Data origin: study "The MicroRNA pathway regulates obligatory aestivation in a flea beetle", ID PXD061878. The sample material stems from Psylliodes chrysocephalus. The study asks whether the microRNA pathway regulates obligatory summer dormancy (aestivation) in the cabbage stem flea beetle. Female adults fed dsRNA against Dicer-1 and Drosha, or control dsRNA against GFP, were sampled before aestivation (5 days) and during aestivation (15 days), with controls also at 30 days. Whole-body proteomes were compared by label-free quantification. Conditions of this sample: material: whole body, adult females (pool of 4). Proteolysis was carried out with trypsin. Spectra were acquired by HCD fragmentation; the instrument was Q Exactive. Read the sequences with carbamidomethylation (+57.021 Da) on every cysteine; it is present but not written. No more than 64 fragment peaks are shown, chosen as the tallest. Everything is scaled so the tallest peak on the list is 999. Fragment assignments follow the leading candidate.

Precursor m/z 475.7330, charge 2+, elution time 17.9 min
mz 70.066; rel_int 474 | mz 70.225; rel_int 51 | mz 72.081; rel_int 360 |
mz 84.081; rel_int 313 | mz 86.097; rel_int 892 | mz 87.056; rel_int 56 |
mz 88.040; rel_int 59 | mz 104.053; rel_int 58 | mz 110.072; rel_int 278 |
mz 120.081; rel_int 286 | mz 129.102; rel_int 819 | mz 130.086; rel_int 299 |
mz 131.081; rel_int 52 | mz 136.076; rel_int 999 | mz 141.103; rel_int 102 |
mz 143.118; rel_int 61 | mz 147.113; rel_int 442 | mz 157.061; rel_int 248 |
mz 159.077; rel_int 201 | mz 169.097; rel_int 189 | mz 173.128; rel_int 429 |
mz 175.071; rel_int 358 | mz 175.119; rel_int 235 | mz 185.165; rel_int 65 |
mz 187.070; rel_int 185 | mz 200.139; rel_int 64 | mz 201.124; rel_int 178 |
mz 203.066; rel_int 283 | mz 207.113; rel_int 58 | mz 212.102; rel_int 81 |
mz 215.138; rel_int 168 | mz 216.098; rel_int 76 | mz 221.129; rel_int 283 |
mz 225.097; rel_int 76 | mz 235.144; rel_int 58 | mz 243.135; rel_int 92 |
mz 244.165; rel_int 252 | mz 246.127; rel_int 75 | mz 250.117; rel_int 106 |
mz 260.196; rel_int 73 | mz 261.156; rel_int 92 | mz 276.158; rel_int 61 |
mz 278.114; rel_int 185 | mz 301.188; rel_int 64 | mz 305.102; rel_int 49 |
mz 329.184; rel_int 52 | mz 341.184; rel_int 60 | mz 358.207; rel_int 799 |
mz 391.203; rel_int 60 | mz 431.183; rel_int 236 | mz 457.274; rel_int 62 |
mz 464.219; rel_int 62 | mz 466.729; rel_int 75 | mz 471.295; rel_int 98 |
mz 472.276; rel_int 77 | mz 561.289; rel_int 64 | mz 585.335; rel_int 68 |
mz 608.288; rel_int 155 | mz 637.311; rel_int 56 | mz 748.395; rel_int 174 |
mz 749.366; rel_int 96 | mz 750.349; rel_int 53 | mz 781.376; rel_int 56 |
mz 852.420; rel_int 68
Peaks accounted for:
70.066,P immonium
84.081,K-NH3 immonium
86.097,L/I immonium
87.056,N immonium
88.040,D immonium
129.102,y1-H2O
130.086,y1-NH3
136.076,Y immonium
147.113,y1
175.071,a2
203.066,b2
212.102,internal PN
250.117,internal YN-CO
261.156,y2
278.114,internal YN
341.184,y3-NH3
358.207,y3
466.729,precursor-H2O++
471.295,y4
585.335,y5
748.395,y6
Plausible peptides:
- SDYNIPNK | very strong, 99%
PTMs: none
Chemical formula: C41H63N11O15
Organism: Psylliodes chrysocephalus